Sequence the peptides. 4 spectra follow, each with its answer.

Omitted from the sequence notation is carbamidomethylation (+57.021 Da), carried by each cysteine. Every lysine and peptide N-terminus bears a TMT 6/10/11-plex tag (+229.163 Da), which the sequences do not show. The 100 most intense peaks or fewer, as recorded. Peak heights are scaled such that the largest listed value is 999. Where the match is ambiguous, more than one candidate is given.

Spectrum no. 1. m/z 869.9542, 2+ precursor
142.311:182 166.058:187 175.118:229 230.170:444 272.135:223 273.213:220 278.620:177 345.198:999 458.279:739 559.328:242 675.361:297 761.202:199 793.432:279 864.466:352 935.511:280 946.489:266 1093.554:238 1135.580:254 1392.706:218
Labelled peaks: 175.118: y1; 230.170: whole tag; 272.135: y2-NH3; 345.198: b1; 458.279: b2; 559.328: b3; 675.361: y6; 793.432: b5; 864.466: b6; 935.511: b7; 946.489: y9; 1093.554: y10; 1135.580: b9
Leading candidate: DLTSFAAEAIAMNR
Conf.: 0.99
Formula: C72[13C]4H124N19[15N]O24S
Matched intensity: 80%
Bonds covered: 10 of 13
Species: Homo sapiens

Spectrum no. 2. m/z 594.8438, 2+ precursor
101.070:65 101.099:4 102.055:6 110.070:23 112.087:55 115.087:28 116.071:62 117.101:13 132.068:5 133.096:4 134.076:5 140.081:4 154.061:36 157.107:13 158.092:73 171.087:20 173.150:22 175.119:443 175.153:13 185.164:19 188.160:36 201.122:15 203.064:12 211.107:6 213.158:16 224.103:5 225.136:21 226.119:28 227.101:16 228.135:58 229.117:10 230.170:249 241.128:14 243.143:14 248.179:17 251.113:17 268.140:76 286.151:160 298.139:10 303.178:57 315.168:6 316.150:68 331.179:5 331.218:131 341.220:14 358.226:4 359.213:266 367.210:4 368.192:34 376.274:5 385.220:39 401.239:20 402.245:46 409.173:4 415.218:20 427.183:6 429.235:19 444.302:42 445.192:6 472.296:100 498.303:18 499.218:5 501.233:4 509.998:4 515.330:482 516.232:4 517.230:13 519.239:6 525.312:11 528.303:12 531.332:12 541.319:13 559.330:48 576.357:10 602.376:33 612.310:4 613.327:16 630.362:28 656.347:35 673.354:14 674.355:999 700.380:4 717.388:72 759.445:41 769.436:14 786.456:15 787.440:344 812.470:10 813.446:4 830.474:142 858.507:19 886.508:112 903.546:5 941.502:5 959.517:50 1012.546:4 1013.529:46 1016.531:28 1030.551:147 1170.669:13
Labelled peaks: 101.070: Imm-Q; 102.055: Imm-E; 112.087: Imm-R-NH3; 157.107: y1-H2O; 158.092: y1-NH3; 175.119: y1; 185.164: int IV-CO; 201.122: int IS; 203.064: int SD; 213.158: int IV; 228.135: int VQ; 229.117: int DI; 230.170: whole tag; 286.151: y2-NH3; 298.139: int ISD-H2O; 303.178: y2; 316.150: int ISD; 331.218: a1; 341.220: int IVQ; 359.213: b1; 385.220: y3-NH3; 402.245: y3; 415.218: int SDIV; 429.235: int ISDI; 444.302: a2; 472.296: b2; 498.303: y4-NH3; 515.330: y4; 531.332: a3; 541.319: b3-H2O; 559.330: b3; 613.327: y5-NH3; 630.362: y5; 656.347: b4-H2O; 674.355: b4; 717.388: y6; 759.445: a5; 769.436: b5-H2O; 787.440: b5; 812.470: y7-H2O; 813.446: y7-NH3; 830.474: y7; 886.508: b6
Leading candidate: EISDIVQR
Conf.: 0.99
Formula: C48[13C]4H90N13[15N]O17
Matched intensity: 81%
Bonds covered: 7 of 7
Species: Homo sapiens

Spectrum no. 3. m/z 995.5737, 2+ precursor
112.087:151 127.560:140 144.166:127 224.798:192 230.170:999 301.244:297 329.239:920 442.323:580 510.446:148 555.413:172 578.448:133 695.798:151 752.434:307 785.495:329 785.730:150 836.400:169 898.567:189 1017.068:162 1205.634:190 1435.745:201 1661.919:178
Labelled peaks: 112.087: Imm-R-NH3; 230.170: whole tag; 301.244: a1; 329.239: b1; 442.323: b2; 555.413: b3; 752.434: y6; 785.495: b5; 898.567: b6; 1205.634: y10; 1435.745: y12; 1661.919: y14
Leading candidate: VLLTELQPDTTYIVR
Conf.: 0.90
Formula: C88[13C]4H153N20[15N]O27
Matched intensity: 77%
Bonds covered: 6 of 14
Species: Homo sapiens

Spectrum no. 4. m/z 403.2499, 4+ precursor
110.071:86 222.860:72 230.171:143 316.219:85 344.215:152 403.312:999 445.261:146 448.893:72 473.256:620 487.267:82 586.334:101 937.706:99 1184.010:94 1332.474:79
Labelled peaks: 110.071: Imm-H; 230.171: whole tag; 316.219: a2; 344.215: b2; 445.261: a3; 473.256: b3; 586.334: b4
Leading candidate: GGELLEHIRK
Conf.: 0.90
Formula: C66[13C]8H126N18[15N]2O19
Matched intensity: 47%
Bonds covered: 3 of 9
Species: Homo sapiens

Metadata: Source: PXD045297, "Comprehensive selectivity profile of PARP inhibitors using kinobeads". Sample source (organism): Homo sapiens. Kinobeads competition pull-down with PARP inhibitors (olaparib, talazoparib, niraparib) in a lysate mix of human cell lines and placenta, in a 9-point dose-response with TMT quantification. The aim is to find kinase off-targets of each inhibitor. The proteins underwent trypsin digestion.